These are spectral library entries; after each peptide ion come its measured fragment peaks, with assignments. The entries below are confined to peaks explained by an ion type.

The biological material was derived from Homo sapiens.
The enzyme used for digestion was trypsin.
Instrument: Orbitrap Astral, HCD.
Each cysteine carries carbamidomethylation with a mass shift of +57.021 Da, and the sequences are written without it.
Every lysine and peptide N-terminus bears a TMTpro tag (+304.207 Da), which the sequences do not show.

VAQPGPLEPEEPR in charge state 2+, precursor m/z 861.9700
175.1189	136	y1
255.1453	182	y2-NH3
259.0901	124	internal EE
272.1708	443	y2
376.2911	160	a1
404.2823	529	b1
475.3196	298	b2
494.2577	170	internal PGPLE
575.3854	287	a3
603.3794	284	b3
610.2784	166	y5-NH3
627.3062	999	y5
757.4515	170	b5
1120.5629	535	y10
1319.6550	234	y12
Assignment confidence: very high

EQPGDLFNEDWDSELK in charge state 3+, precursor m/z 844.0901
159.0916	252	imm W
305.2126	220	intact tag
434.2560	232	b1
451.3215	999	y1
562.3164	460	b2
564.3995	680	y2
780.4792	340	y4
831.4099	578	b5
895.5120	263	y5
944.5042	206	b6
1063.5667	252	y6-H2O
Assignment confidence: very high

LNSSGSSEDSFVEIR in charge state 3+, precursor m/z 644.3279
120.0805	442	imm F
175.1191	510	y1
271.1762	143	y2-NH3
288.2022	871	y2
305.2124	142	intact tag
417.2438	342	y3
418.2984	694	b1
516.3124	599	y4
532.3416	677	b2
601.3602	272	b3-H2O
619.3732	691	b3
663.3826	360	y5
688.3948	126	b4-H2O
706.4046	282	b4
750.4117	882	y6
763.4255	414	b5
847.4278	240	y7-H2O
850.4572	196	b6
865.4418	999	y7
919.4844	126	b7-H2O
994.4867	294	y8
1081.5133	337	y9
Assignment confidence: very high